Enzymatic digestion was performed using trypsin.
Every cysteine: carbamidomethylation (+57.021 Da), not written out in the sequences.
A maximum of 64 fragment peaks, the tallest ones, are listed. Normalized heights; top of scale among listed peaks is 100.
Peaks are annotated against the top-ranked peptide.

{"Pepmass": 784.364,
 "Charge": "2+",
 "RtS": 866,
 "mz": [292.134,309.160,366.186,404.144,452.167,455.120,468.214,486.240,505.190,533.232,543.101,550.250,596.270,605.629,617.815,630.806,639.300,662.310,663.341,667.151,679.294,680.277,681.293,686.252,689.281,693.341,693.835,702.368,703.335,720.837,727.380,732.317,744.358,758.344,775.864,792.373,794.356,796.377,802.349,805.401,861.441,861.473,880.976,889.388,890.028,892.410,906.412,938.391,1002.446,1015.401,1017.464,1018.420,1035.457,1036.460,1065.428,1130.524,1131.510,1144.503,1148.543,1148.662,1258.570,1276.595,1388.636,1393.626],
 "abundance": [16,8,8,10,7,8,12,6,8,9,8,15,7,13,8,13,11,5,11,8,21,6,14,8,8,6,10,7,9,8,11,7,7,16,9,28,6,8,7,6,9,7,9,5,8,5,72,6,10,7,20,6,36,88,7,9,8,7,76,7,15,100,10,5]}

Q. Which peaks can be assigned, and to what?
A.
ion	m/z
y4	550.250
y5	679.294
y6	792.373
y7	906.412
y8	1035.457
y9	1148.543
y10	1276.595
b2	292.134
b5	662.310
y7-17	889.388
y8-18	1017.464
y8-17	1018.420
y9-18	1130.524
y9-17	1131.510
y10-18	1258.570
y11-18^2	693.835
b6-18	758.344
prec-17^2	775.864

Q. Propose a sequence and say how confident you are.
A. YQQLENLECGWK
Reliability: secure
Other possibilities: none found

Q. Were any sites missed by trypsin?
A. Missed sites: 0.

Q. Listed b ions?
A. b2 and b5.

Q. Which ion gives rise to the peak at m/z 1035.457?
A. The peak at m/z 1035.457 comes from y8, that is, the last 8 residues (ENLECGWK), charge 1+.

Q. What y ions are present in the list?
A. y4, y5, y6, y7, y8, y9 and y10.